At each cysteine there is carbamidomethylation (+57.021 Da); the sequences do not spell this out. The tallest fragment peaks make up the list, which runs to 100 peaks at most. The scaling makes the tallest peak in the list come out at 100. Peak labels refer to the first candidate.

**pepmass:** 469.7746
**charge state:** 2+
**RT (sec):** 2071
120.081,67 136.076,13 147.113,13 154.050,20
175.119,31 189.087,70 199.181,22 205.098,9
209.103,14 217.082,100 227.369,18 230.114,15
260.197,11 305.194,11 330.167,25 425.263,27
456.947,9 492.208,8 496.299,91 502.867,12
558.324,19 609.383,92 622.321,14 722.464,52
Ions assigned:
* 175.119 = y1 +R
* 496.299 = y4 +HLA
* 609.383 = y5 +L
* 305.194 = y5^2
* 722.464 = y6 +L
* 217.082 = b2 +ES
* 330.167 = b3 +L
* 189.087 = a2
Peptide: ESLLHLAR
Confidence: high, 95%
PTMs: none | Molecular formula: C41H71N13O12 | Theoretical neutral mass: 937.5345 Da | Error: +0.1 ppm | Intensity explained: 62% | Cleavages seen: 4 of 7 | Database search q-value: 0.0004 | Protein match: EF-hand calcium-binding domain-containing protein 4B (CRACR2A, Q9BSW2) | Order taken from the database: E1-S2, H5-A7

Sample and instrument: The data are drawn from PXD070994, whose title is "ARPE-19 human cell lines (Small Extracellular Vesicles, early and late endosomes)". The sample was prepared from Homo sapiens. Recorded for this sample: strain: ARPE-19; material: small extracellular vesicles. The protease here was trypsin. The mass spectrometer used for acquisition was Q Exactive HF.